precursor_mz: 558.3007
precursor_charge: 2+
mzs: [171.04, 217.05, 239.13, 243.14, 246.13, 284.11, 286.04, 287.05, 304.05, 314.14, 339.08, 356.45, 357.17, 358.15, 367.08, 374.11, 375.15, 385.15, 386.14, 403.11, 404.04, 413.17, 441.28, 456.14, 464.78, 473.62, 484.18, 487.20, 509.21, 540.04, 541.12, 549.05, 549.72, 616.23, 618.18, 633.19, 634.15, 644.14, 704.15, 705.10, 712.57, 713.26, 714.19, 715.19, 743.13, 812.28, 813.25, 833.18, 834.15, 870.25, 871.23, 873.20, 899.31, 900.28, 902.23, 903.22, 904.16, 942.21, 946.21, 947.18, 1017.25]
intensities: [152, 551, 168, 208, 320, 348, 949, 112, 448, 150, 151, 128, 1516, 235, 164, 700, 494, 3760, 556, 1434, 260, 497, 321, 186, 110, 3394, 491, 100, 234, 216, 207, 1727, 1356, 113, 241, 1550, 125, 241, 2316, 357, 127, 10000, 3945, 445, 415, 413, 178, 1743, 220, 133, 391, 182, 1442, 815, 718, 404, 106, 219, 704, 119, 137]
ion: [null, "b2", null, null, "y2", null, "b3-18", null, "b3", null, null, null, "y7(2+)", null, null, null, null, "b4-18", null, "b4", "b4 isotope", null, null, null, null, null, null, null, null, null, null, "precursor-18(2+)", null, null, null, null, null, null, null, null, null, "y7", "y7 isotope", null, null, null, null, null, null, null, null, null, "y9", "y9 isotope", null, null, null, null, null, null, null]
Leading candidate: TDSVPEAGIVK [0.99]
Modified residues: none
Precursor mass error: -0.1 ppm
Matched intensity: 55%
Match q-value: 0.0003
Source protein: Ribulose bisphosphate carboxylase/oxygenase activase, chloroplastic (KP509_28G002100, A0A8T2RAF7)
Location: 392-402
Stretches of unproven order: T1-D2, P5-I9, V10-K11

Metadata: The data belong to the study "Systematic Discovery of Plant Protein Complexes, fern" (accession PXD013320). Taxon: Ceratopteris richardii. Conditions of this sample: run type: fraction series; material: frond extract; extract: native extract, size exclusion chromatography. Enzyme: trypsin. Instrument for these spectra: Orbitrap Fusion. Fragment m/z values are accurate only to about 0.5.